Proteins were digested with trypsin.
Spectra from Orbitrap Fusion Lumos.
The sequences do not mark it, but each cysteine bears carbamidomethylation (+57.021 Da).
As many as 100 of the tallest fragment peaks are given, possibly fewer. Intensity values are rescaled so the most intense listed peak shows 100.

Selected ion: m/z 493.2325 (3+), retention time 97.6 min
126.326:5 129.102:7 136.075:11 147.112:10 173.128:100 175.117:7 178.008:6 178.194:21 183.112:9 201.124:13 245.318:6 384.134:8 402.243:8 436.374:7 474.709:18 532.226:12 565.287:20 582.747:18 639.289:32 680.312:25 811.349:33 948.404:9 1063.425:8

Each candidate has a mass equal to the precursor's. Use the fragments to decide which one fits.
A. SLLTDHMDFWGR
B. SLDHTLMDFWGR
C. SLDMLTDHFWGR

A = SLLTDHMDFWGR.

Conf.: 0.99
Identified fragments: {"173.128": "a2", "175.117": "y1", "183.112": "b2-H2O", "201.124": "b2", "384.134": "DHM internal", "474.709": "y7(2+)", "532.226": "y8(2+)", "565.287": "y4", "582.747": "y9(2+)", "639.289": "y10(2+)", "680.312": "y5", "811.349": "y6", "948.404": "y7", "1063.425": "y8"}